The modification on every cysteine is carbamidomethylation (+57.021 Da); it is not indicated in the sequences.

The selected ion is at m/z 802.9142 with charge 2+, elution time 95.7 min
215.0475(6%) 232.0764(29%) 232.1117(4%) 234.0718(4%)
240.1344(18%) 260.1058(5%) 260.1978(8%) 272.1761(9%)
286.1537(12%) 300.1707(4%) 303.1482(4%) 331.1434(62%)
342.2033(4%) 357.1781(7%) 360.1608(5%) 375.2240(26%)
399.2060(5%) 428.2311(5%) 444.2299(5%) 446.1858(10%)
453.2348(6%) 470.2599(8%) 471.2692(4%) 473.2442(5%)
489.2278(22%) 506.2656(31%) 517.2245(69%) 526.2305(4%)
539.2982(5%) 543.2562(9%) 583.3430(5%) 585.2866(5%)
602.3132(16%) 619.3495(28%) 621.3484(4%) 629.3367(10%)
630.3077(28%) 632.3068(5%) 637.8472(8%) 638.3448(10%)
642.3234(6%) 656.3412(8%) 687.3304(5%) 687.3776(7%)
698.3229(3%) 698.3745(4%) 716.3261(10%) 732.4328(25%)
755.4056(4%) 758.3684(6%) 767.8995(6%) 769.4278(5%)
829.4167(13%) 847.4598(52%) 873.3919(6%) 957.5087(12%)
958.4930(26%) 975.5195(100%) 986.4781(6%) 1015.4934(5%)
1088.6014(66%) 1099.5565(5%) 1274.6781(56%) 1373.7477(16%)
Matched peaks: 260.1978 = y2 +LK | 375.2240 = y3 +D | 506.2656 = y4 +M | 619.3495 = y5 +L | 732.4328 = y6 +L | 847.4598 = y7 +D | 975.5195 = y8 +Q | 1088.6014 = y9 +I | 1274.6781 = y10 +W | 637.8472 = y10(2+) | 1373.7477 = y11 +V | 687.3776 = y11(2+) | 232.0764 = b2 +AC | 331.1434 = b3 +V | 517.2245 = b4 +W | 630.3077 = b5 +I | 758.3684 = b6 +Q | 873.3919 = b7 +D | 986.4781 = b8 +L | 1099.5565 = b9 +L | 957.5087 = y8-H2O | 958.4930 = y8-NH3 | 629.3367 = y10-NH3(2+) | 303.1482 = a3 | 489.2278 = a4 | 602.3132 = a5 | 232.1117 = CV-CO internal | 260.1058 = CV internal | 272.1761 = WI-CO internal | 286.1537 = VW internal | 300.1707 = WI internal | 342.2033 = DLL internal | 357.1781 = IQD internal | 360.1608 = LMD internal | 428.2311 = WIQ internal | 446.1858 = CVW internal | 470.2599 = IQDL internal | 473.2442 = DLLM internal | 543.2562 = WIQD internal | 638.3448 = y10(2+) iso1
Peptide: ACVWIQDLLMDLK - 0.99
Mods: only the fixed ones | Elemental formula: C72H117N17O20S2 | Theoretical neutral mass: 1603.8102 Da | Error: +2.3 ppm | Explained intensity: 85% | Order not shown by the fragments: A1-C2, L12-K13

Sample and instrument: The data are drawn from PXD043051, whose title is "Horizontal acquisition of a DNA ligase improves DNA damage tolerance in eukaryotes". Origin (species): Adineta vaga. Experimental condition: material: whole animal soluble protein extract. The protease used was trypsin. Data acquired on timsTOF Pro.